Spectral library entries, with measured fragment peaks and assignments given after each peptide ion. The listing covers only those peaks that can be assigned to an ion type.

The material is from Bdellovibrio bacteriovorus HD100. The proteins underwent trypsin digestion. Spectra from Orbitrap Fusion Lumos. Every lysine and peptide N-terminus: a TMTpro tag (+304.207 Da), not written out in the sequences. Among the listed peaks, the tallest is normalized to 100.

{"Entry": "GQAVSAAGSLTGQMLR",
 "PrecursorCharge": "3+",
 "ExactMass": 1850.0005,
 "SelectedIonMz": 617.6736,
 "peakList": [[271.174, 60, "y2-NH3+"], [305.214, 17, "tag ion"], [401.215, 97, "y7-NH3++"], [490.294, 41, "b2+"], [561.330, 100, "b3+"], [604.321, 32, "y5+"], [660.397, 33, "b4+"], [705.370, 52, "y6+"], [729.421, 33, "b5-H2O+"], [747.434, 14, "b5+"], [801.421, 23, "y7-NH3+"], [905.484, 15, "y8+"], [962.506, 53, "y9+"], [1015.542, 14, "b9-H2O+"], [1191.608, 17, "y12+"]]}
Probability: 99%